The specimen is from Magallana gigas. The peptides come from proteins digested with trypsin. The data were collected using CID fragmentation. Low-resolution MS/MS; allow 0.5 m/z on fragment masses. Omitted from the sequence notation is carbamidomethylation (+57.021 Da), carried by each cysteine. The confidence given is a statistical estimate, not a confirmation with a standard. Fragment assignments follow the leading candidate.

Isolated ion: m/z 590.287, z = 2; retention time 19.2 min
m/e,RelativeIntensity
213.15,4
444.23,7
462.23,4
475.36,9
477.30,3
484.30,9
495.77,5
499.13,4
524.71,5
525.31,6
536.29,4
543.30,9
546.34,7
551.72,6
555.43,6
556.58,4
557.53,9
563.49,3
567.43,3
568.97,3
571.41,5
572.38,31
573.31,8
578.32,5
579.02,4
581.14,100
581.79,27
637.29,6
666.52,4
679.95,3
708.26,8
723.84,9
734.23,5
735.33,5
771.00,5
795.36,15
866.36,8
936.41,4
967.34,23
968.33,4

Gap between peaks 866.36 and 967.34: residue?
The residue mass of threonine (T) is 101.05, which matches the gap of 100.98.

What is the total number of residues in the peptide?
11 residues.

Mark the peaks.
213.15 b2 | 444.23 a5 | 475.36 y9-18(2+) | 484.30 y9(2+) | 525.31 b6-18 | 543.30 b6 | 581.14 parent-18(2+) | 637.29 y5 | 708.26 y6 | 795.36 y7 | 866.36 y8 | 967.34 y9 | 968.33 y9 13C

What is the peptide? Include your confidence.
VLTASADNTCK, 99%

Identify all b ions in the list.
b2 and b6.

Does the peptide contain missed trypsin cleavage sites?
None were missed.

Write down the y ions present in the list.
y5, y6, y7, y8 and y9.

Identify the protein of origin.
Serine-threonine kinase receptor-associated protein (CGI_10025943, K1QY58), residues 67 to 77 (shared; other genes: 2).